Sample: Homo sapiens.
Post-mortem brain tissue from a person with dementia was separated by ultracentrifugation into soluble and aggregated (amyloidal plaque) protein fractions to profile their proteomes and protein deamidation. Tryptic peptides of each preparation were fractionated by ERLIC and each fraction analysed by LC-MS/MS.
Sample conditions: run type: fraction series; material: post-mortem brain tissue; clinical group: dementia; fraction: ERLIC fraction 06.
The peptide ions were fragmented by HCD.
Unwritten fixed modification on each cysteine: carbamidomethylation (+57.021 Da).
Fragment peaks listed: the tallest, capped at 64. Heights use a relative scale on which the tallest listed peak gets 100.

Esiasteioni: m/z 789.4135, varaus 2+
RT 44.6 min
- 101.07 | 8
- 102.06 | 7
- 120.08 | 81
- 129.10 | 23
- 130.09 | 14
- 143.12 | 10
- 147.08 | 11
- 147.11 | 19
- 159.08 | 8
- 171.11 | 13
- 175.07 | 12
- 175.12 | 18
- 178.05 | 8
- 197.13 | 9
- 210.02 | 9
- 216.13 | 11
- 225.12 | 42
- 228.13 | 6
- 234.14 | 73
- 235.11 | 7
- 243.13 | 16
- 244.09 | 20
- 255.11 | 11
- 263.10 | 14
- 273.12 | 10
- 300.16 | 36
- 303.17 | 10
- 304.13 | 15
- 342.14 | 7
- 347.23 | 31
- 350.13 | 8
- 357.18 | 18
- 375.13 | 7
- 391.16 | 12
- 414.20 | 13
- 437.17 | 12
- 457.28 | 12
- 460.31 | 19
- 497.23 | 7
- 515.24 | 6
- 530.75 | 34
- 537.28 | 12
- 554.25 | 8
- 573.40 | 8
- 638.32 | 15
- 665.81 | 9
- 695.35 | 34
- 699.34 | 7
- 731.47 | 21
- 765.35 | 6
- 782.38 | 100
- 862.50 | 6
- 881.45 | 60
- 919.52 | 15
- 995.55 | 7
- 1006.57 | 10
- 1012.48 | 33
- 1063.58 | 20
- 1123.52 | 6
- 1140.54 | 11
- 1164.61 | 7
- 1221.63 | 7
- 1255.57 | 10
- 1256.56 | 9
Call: (+42.01)-SLGGGTGSGMGTLLISK 0.50; alternatively (+42.01)-SLGGGTGSGMGTLLLSK 0.50
Mass alone cannot separate the I and L versions.
Neutral mass: 1576.812 Da
Marked peaks, assuming the first:
- 101.07 | 8 = unassigned
- 102.06 | 7 = a1
- 120.08 | 81 = unassigned
- 129.10 | 23 = y1-H2O
- 130.09 | 14 = y1-NH3
- 143.12 | 10 = unassigned
- 147.08 | 11 = unassigned
- 147.11 | 19 = y1
- 159.08 | 8 = unassigned
- 171.11 | 13 = unassigned
- 175.07 | 12 = unassigned
- 175.12 | 18 = unassigned
- 178.05 | 8 = unassigned
- 197.13 | 9 = unassigned
- 210.02 | 9 = unassigned
- 216.13 | 11 = y2-H2O
- 225.12 | 42 = b2-H2O
- 228.13 | 6 = internal LGG
- 234.14 | 73 = y2
- 235.11 | 7 = unassigned
- 243.13 | 16 = b2
- 244.09 | 20 = unassigned
- 255.11 | 11 = unassigned
- 263.10 | 14 = unassigned
- 273.12 | 10 = internal GGGT
- 300.16 | 36 = b3
- 303.17 | 10 = unassigned
- 304.13 | 15 = unassigned
- 342.14 | 7 = unassigned
- 347.23 | 31 = y3
- 350.13 | 8 = unassigned
- 357.18 | 18 = b4
- 375.13 | 7 = unassigned
- 391.16 | 12 = unassigned
- 414.20 | 13 = b5
- 437.17 | 12 = unassigned
- 457.28 | 12 = unassigned
- 460.31 | 19 = y4
- 497.23 | 7 = b6-H2O
- 515.24 | 6 = b6
- 530.75 | 34 = unassigned
- 537.28 | 12 = unassigned
- 554.25 | 8 = b7-H2O
- 573.40 | 8 = y5
- 638.32 | 15 = unassigned
- 665.81 | 9 = unassigned
- 695.35 | 34 = unassigned
- 699.34 | 7 = unassigned
- 731.47 | 21 = y7
- 765.35 | 6 = unassigned
- 782.38 | 100 = unassigned
- 862.50 | 6 = y8
- 881.45 | 60 = unassigned
- 919.52 | 15 = y9
- 995.55 | 7 = unassigned
- 1006.57 | 10 = unassigned
- 1012.48 | 33 = unassigned
- 1063.58 | 20 = y11
- 1123.52 | 6 = unassigned
- 1140.54 | 11 = unassigned
- 1164.61 | 7 = unassigned
- 1221.63 | 7 = unassigned
- 1255.57 | 10 = unassigned
- 1256.56 | 9 = unassigned
Further peaks fit a co-eluting peptide: SSFDQMVSGTSFQR [z=2] - b2 175.07, y1 175.12, b4 437.17, y4 537.28, y5 638.32, y6 695.35, y7 782.38, y8 881.45, y9 1012.48, y10 1140.54, y11 1255.57